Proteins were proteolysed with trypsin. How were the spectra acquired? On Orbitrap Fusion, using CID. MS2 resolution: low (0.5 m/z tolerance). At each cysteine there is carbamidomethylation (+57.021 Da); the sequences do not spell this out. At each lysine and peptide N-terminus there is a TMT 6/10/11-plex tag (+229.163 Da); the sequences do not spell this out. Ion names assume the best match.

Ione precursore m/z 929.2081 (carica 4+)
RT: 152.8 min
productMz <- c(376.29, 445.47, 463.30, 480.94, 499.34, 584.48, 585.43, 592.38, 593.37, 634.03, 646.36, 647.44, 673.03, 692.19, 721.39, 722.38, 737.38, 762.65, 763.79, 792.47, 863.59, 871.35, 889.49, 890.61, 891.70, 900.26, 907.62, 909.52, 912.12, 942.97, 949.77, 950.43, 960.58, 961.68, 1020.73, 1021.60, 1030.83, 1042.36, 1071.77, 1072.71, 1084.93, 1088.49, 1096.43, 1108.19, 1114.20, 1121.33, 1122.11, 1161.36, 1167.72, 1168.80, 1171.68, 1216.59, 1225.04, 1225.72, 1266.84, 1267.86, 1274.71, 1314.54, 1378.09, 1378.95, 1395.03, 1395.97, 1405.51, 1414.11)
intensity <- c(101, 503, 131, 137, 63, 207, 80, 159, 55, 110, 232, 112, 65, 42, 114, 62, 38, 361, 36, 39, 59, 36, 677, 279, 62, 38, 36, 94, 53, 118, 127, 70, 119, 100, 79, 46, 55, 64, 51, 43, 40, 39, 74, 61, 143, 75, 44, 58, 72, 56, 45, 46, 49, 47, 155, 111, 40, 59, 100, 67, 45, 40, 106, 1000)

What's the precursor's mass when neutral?
Computed: 3712.803 Da. Method: (m/z − 1.00728) × 4.

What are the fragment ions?
y1+ = 376.29, y2+ = 463.30, y3+ = 592.38, y4+ = 721.39, y5+ = 792.47, y6+ = 889.49, y6++ = 445.47, y7+ = 960.58, y7++ = 480.94, y8+ = 1088.49, y9+ = 1216.59, y10++ = 673.03, y11++ = 737.38, b3+ = 499.34, b4+ = 646.36, b7+ = 1020.73, b8+ = 1167.72, b8++ = 584.48, b9+ = 1266.84, b9++ = 634.03, b11++ = 762.65, b14++ = 949.77, b21++ = 1378.09, y3+ iso1 = 593.37, b4+ iso1 = 647.44, y4+ iso1 = 722.38, y6+ iso1 = 890.61, b7+ iso1 = 1021.60, b8+ iso1 = 1168.80, b9+ iso1 = 1267.86

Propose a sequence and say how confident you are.
VGLFPYNFVQEMNEDEVEQQQAPAEESK
Estimated confidence: 99%
Alternative assignments: none found

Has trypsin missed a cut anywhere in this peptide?
None.